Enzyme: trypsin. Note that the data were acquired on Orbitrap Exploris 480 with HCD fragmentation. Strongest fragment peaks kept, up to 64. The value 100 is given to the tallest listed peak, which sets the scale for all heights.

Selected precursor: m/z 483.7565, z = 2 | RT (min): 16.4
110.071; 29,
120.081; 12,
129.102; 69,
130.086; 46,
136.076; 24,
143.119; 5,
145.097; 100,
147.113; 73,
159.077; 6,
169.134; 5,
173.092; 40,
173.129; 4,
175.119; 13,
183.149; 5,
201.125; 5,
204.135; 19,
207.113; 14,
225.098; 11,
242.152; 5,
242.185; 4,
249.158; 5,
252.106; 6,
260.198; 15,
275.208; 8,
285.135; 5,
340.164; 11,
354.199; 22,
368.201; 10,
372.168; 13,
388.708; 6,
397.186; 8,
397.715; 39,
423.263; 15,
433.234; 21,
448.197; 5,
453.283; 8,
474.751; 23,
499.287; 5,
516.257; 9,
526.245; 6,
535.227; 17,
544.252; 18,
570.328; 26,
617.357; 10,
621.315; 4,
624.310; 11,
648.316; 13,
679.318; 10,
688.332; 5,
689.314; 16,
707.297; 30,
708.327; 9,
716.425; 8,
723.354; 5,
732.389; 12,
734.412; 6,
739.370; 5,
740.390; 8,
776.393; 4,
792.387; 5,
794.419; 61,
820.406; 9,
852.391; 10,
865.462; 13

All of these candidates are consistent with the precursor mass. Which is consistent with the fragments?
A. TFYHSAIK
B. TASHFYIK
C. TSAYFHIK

The peptide is TASHFYIK (B). A count of matched b and y ions gives 5 for A, 13 for B and 6 for C.

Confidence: secure
Annotated peaks: 110.071 is imm. H | 120.081 is imm. F | 129.102 is y1-H2O | 130.086 is y1-NH3 | 136.076 is imm. Y | 145.097 is a2 | 147.113 is y1 | 159.077 is int(AS) | 173.092 is b2 | 225.098 is int(SH) | 242.185 is y2-H2O | 260.198 is y2 | 285.135 is int(HF) | 354.199 is y5(2+) | 372.168 is int(SHF) | 388.708 is y6-H2O(2+) | 397.186 is b4 | 397.715 is y6(2+) | 423.263 is y3 | 433.234 is y7(2+) | 448.197 is int(HFY) | 474.751 is precursor-H2O(2+) | 516.257 is a5 | 526.245 is b5-H2O | 544.252 is b5 | 570.328 is y4 | 689.314 is b6-H2O | 794.419 is y6 | 820.406 is b7 | 865.462 is y7